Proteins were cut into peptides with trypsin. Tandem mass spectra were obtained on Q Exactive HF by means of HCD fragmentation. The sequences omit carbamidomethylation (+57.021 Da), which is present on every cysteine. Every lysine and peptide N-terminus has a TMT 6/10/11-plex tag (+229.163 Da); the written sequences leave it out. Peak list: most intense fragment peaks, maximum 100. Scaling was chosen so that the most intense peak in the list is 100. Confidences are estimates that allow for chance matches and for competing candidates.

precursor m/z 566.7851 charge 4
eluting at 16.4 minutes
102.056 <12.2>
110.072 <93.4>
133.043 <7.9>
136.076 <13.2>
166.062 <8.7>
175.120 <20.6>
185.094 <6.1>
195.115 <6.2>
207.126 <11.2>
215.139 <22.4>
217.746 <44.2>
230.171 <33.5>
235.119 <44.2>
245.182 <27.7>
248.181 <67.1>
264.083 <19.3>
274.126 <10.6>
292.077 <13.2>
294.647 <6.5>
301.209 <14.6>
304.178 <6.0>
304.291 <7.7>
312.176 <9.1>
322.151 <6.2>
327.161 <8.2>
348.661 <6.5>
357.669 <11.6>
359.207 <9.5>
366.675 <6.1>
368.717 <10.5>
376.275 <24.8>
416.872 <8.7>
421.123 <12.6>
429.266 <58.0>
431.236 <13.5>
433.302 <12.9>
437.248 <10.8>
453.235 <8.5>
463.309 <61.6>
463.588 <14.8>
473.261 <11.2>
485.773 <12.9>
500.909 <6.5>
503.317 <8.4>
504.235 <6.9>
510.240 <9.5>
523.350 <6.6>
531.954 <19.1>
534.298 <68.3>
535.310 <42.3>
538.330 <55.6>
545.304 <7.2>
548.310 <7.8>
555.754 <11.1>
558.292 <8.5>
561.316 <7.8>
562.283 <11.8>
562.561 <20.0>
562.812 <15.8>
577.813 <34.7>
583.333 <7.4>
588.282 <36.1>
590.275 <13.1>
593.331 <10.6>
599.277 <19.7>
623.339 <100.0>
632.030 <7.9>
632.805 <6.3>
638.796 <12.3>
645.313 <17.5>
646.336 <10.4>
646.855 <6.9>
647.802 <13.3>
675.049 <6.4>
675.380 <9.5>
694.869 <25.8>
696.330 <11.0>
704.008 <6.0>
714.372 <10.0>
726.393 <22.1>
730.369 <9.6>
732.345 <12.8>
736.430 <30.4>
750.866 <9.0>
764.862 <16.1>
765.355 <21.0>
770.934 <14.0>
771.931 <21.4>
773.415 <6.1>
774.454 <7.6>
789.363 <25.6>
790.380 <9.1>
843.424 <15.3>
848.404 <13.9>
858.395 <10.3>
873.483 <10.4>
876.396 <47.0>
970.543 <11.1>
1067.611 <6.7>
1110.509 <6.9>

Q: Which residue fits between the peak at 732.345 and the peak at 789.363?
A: The gap equals 57.018 and corresponds to glycine (G), which has a residue mass of 57.021.

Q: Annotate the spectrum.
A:
376.275  y1
463.309  y2
623.339  y3
312.176  y3++
736.430  y4
368.717  y4++
873.483  y5
437.248  y5++
970.543  y6
485.773  y6++
1067.611  y7
534.298  y7++
577.813  y8++
646.336  y9++
431.236  y9+++
694.869  y10++
463.588  y10+++
473.261  b3
588.282  b4
645.313  b5
732.345  b6
789.363  b7
876.396  b8
1110.509  b10
555.754  b10++
599.277  b11++
647.802  b12++
696.330  b13++
764.862  b14++
510.240  b14+++
858.395  b8-H2O
590.275  b11-H2O++
638.796  b12-H2O++
848.404  a8
562.283  parent-H2O++++
185.094  int(SP)
195.115  int(PP)
207.126  int(PH-CO)
235.119  int(PH)
274.126  int(LC)
322.151  int(SPH)
102.056  immonium E
110.072  immonium H
133.043  immonium C(cam)
230.171  intact tag

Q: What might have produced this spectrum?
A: GGEDGSGSPHSPPHLCSK
Match confidence: secure

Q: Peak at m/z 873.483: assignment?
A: The peak at m/z 873.483 is y5: the last 5 residues (HLCSK), charge 1+.